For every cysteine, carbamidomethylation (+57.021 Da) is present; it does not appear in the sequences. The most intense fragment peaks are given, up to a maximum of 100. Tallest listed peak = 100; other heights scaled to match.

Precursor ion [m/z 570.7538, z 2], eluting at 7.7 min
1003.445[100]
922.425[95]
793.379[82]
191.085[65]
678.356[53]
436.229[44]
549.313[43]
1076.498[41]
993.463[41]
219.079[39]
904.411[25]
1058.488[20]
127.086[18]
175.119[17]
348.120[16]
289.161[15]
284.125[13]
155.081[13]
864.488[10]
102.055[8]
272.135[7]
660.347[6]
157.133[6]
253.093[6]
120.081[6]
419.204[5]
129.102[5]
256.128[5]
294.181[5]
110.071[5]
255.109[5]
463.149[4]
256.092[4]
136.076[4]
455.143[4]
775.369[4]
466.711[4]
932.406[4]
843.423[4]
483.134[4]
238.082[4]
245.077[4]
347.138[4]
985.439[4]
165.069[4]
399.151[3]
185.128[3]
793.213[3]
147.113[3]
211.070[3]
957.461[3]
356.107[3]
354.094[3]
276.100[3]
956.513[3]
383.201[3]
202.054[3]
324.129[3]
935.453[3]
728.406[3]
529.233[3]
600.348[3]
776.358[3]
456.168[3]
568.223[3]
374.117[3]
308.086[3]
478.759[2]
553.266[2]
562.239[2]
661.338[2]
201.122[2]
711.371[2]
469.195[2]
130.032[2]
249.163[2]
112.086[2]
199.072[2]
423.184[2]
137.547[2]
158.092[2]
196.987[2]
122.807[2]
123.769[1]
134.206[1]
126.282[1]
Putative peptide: M[Oxidation]AEDELFNR
P(correct): 0.99
Could also be: none
Mods: oxidation on M1; Molecular formula: C47H73N13O18S; Theoretical neutral mass: 1139.4917 Da; Intensity explained: 64%; Cleavages seen: 8 of 8; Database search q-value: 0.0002; Observed mass: 1139.493 Da
Fragment ions:
| m/z | ion |
|---|---|
| 922.425 | y7+ |
| 793.379 | y6+ |
| 191.085 | a2+ |
| 678.356 | y5+ |
| 436.229 | y3+ |
| 549.313 | y4+ |
| 993.463 | y8+ |
| 219.079 | b2+ |
| 904.411 | y7-H2O+ |
| 175.119 | y1+ |
| 348.120 | b3+ |
| 289.161 | y2+ |
| 284.125 | b3-CH4SO+ |
| 155.081 | b2-CH4SO+ |
| 102.055 | imm. E |
| 272.135 | y2-NH3+ |
| 660.347 | y5-H2O+ |
| 120.081 | imm. F |
| 419.204 | y3-NH3+ |
| 463.149 | b4+ |
| 775.369 | y6-H2O+ |
| 245.077 | int ED |
| 399.151 | b4-CH4SO+ |
| 356.107 | int EDE-H2O |
| 776.358 | y6-NH3+ |
| 374.117 | int EDE |
| 562.239 | prec-NH3++ |
| 112.086 | imm. R-NH3 |
| 158.092 | y1-NH3+ |

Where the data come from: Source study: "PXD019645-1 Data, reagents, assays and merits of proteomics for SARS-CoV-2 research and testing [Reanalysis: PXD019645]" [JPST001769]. The digesting enzyme was trypsin. The mass spectrometer was Orbitrap Fusion Lumos.